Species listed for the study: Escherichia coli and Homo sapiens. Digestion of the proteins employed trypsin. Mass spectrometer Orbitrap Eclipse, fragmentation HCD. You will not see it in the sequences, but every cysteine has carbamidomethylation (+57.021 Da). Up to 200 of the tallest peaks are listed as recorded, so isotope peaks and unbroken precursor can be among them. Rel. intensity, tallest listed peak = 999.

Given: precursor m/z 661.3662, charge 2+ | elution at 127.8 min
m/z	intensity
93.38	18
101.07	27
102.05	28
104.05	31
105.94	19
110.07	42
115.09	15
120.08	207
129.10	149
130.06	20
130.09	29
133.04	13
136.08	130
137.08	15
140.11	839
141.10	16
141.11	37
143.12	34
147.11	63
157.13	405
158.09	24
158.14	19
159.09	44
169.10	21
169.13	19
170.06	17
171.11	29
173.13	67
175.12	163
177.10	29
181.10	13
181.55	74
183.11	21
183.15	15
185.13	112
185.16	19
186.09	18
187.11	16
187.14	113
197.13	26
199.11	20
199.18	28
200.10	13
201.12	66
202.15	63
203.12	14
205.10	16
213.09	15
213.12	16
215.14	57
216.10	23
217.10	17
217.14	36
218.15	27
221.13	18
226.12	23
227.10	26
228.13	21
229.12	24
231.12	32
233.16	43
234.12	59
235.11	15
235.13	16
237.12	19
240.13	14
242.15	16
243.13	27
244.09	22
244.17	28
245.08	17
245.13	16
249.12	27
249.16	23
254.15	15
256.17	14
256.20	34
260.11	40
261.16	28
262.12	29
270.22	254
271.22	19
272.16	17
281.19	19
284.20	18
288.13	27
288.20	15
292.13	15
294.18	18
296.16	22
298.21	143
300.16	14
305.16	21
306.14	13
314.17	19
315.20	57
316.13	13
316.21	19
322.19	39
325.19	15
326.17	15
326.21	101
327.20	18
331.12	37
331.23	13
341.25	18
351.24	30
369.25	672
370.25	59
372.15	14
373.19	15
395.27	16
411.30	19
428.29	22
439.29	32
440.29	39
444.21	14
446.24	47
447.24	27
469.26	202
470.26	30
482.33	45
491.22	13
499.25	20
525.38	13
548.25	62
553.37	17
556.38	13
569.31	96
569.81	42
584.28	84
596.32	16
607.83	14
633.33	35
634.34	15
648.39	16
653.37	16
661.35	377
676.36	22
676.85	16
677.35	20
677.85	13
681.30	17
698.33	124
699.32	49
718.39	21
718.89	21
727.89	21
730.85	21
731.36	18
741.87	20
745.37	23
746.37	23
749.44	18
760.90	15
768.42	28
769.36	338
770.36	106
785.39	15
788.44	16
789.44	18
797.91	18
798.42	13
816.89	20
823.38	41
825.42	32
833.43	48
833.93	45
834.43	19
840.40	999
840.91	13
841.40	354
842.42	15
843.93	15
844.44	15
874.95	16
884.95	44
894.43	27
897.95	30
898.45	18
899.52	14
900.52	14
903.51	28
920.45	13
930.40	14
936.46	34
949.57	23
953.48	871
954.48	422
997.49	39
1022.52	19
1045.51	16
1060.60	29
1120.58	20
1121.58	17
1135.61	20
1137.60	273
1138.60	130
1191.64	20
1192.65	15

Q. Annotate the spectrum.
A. 120.08: imm. F; 157.13: a2; 158.09: y1-NH3; 158.14: a2 13C; 175.12: y1; 185.13: b2; 186.09: AN internal; 256.17: LAA internal; 270.22: IK[Propionyl]-CO internal; 271.22: IK[Propionyl]-CO internal 13C; 298.21: IK[Propionyl] internal; 305.16: y2-NH3; 322.19: y2; 341.25: a3; 351.24: b3-H2O; 369.25: b3; 370.25: b3 13C; 372.15: AAND internal; 411.30: IK[Propionyl]L internal; 440.29: K[Propionyl]LAA internal; 469.26: y3; 470.26: y3 13C; 482.33: b4; 525.38: a5; 553.37: b5; 569.31: y9++; 569.81: y9++ 13C; 584.28: y4; 681.30: y5-NH3; 698.33: y5; 769.36: y6; 770.36: y6 13C; 823.38: y7-NH3; 840.40: y7; 841.40: y7 13C; 936.46: y8-NH3; 953.48: y8; 954.48: y8 13C; 1120.58: y9-NH3; 1121.58: y9-NH3 13C; 1137.60: y9; 1138.60: y9 13C

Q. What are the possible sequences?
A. AIK[Propionyl]LAANDFFR
How sure: strong

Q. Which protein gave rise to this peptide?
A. Mitochondrial glutamate carrier 1 (SLC25A22, Q9H936, Homo sapiens), residues 81 to 91; it is shared, with other genes numbering 1.

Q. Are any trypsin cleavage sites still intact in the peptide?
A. No.

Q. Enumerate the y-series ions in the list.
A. y1, y2, y3, y4, y5, y6, y7, y8 and y9.